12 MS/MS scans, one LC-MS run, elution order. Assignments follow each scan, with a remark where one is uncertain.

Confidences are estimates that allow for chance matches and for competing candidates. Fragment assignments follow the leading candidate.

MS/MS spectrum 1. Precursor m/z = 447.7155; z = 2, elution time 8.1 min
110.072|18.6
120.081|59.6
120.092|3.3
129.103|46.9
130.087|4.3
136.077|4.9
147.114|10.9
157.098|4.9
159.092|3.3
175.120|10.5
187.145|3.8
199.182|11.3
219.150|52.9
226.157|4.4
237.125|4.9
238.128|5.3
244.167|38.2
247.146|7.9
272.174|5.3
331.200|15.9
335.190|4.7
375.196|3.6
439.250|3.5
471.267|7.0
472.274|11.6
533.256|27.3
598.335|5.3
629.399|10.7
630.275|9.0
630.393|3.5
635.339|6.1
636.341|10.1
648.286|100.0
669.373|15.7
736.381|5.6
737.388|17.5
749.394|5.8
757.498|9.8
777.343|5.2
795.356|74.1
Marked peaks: {"147.11": "y1", "244.17": "y2", "331.20": "y3", "533.26": "y5", "648.29": "y6", "795.36": "y7", "247.15": "b2", "129.10": "y1-H2O", "130.09": "y1-NH3", "226.16": "y2-H2O", "630.28": "y6-H2O", "777.34": "y7-H2O", "219.15": "a2", "120.08": "imm(F)"}
Peptide call: VFDSDSPK 0.99
PTMs: none
Mass error: +3.8 ppm
Protein match: Bacterial periplasmic spermidine/putrescine-binding protein (DEACI_2782, A0A8S0Y4X4)
Protein positions: 221-228

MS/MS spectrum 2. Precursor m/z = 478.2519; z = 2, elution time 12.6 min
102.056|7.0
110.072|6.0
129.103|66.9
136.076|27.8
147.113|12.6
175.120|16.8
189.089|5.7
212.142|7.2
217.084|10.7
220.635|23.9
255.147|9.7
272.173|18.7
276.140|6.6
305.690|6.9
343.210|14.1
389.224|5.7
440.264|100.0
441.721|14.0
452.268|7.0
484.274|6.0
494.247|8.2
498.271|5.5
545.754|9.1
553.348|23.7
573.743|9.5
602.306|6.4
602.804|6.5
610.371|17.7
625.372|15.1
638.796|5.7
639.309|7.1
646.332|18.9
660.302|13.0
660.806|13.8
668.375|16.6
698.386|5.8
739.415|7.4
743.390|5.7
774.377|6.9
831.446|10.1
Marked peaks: {"175.12": "y1", "272.17": "y2", "610.37": "y5", "305.69": "y5²⁺", "739.42": "y6", "217.08": "b2", "255.15": "y2-NH3", "189.09": "a2", "102.06": "imm(E)"}
Peptide call: TDEPQIPR 0.75
Apparently also in the isolation window: M(+15.99)KISKYDLPAPR, charge 3, m/z 478.93; its peaks: b2 276.14, y3 343.21, b3 389.22, y4 440.26, y5 553.35, y6 668.38, y7 831.45

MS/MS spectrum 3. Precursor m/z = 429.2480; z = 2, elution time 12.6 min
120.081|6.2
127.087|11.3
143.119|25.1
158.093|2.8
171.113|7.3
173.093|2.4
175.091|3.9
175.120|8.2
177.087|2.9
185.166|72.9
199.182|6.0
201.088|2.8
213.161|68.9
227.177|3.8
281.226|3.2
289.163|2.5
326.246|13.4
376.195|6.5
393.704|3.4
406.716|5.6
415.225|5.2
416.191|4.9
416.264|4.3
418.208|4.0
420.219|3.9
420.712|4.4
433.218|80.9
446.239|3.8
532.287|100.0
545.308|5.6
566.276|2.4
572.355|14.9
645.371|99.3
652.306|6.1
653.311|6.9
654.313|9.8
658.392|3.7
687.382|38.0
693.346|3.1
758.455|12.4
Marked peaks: {"175.12": "y1", "416.26": "y3", "572.36": "y5", "687.38": "y6", "171.11": "b2", "158.09": "y1-NH3", "143.12": "a2"}
Peptide call: AVDGVQLR 0.60
Apparently also in the isolation window: VLIVGSGGR, charge 2, m/z 429.27; its peaks: b2 213.16, y3 289.16, b3 326.25, y4 376.20, y5 433.22, y6 532.29, y7 645.37, y8 758.46

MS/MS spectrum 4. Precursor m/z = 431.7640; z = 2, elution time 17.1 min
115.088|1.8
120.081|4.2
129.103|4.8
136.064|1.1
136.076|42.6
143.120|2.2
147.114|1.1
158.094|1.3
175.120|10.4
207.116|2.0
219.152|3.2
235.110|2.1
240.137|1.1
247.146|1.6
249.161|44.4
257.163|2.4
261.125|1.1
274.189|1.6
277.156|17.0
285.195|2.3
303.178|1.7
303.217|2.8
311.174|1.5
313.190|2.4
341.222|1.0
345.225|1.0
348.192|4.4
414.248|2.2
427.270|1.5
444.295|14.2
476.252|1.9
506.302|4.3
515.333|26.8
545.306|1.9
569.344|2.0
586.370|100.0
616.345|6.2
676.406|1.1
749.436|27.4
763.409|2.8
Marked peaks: {"175.12": "y1", "274.19": "y2", "444.30": "y4", "515.33": "y5", "586.37": "y6", "749.44": "y7", "277.16": "b2", "348.19": "b3", "476.25": "b5", "158.09": "y1-NH3", "257.16": "y2-NH3", "427.27": "y4-NH3", "569.34": "y6-NH3", "249.16": "a2", "207.12": "YA-CO internal", "235.11": "YA internal", "313.19": "AAGI internal", "341.22": "AGIV internal", "136.08": "imm(Y)"}
Peptide call: LYAAGIVR 0.99
PTMs: none
Mass error: +7.2 ppm
Protein match: siroheme decarboxylase (DEACI_2422, A0A8S0WP75)
Protein positions: 44-51

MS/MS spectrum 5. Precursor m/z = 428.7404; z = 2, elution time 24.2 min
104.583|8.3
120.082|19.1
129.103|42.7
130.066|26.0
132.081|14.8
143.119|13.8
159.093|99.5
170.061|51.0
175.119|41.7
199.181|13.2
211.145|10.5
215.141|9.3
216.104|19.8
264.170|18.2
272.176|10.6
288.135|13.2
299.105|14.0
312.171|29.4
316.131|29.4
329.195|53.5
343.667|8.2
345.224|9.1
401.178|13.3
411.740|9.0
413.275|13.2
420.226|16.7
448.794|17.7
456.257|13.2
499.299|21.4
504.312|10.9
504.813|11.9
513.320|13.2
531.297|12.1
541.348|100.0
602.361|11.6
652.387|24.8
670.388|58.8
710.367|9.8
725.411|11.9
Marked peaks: -
Peptide call: no peptide assigned

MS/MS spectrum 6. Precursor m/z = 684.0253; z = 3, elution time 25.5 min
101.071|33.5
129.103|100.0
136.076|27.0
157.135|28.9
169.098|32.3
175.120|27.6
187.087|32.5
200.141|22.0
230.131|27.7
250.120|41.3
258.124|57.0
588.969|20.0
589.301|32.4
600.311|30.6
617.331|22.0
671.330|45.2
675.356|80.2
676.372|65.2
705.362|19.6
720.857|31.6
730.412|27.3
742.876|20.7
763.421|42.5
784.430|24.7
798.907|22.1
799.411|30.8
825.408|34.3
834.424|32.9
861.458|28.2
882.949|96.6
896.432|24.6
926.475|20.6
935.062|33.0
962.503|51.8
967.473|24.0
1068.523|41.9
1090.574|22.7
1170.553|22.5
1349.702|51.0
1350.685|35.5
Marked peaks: {"175.12": "y1", "825.41": "y8", "896.43": "y9", "967.47": "y10", "1068.52": "y11", "1349.70": "y14", "675.36": "y14²⁺", "861.46": "y18²⁺", "258.12": "b2", "230.13": "a2", "101.07": "imm(Q)"}
Peptide call: AWATGTLPAITAAGQAHAGER 0.90
PTMs: none
Mass error: +7.3 ppm
Protein match: Dinitrogenase iron-molybdenum cofactor (DEACI_1025, A0A8S0WET8)
Protein positions: 101-121

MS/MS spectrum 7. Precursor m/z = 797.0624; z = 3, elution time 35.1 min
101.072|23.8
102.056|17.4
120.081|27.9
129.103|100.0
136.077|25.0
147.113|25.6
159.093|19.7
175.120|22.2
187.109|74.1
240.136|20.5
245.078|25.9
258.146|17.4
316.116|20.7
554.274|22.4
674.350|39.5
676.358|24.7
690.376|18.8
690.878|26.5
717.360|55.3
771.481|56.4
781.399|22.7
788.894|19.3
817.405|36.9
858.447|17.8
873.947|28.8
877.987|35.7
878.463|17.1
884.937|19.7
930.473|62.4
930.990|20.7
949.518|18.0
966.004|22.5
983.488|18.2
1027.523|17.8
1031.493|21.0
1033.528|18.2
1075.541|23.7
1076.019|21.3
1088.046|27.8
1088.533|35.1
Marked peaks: -
Peptide call: no reliable match

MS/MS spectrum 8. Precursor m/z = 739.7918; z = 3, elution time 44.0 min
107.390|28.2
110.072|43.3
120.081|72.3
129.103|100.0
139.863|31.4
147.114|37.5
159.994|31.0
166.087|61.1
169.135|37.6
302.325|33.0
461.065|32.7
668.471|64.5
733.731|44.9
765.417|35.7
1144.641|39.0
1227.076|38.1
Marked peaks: -
Peptide call: none found

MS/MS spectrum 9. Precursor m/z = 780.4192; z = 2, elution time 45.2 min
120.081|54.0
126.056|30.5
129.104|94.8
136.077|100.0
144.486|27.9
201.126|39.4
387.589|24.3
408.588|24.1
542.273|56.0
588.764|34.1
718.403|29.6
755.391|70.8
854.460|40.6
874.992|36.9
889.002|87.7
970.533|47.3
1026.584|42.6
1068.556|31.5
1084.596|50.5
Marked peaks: -
Peptide call: no reliable match

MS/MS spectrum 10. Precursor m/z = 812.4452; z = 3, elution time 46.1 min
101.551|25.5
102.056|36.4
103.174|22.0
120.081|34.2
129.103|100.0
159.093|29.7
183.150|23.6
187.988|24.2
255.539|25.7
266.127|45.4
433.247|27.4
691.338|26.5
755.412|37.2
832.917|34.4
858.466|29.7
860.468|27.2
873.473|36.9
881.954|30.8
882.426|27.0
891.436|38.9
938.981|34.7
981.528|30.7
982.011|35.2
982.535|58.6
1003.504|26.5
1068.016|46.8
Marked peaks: -
Peptide call: no confident match

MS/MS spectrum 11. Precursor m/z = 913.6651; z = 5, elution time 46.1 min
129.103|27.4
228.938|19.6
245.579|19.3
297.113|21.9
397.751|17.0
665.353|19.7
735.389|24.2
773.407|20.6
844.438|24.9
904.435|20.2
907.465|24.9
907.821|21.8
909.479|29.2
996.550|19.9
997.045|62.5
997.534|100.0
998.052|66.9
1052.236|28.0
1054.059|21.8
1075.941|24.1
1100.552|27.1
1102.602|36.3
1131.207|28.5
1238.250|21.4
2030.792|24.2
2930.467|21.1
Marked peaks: -
Peptide call: unassigned

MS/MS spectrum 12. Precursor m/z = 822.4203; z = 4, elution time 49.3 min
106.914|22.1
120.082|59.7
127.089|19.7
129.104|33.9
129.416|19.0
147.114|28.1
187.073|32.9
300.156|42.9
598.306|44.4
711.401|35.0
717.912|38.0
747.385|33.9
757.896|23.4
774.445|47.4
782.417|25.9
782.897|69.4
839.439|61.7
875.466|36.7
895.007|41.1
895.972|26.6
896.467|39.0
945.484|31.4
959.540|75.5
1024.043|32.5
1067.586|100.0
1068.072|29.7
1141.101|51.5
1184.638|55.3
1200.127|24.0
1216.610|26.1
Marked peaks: {"598.31": "y6", "711.40": "y7", "782.42": "y8", "875.47": "y26³⁺", "187.07": "b2", "300.16": "b3", "120.08": "imm(F)"}
Peptide call: DALFTDPEEAAEFVRATGVDSLAVAIGTAHGR 0.60

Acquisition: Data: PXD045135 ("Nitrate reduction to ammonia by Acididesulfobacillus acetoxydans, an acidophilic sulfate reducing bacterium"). The sample derives from Acididesulfobacillus acetoxydans. Enzymatic digestion was performed using trypsin. Acquisition details: instrument Orbitrap Exploris 480, fragmentation HCD.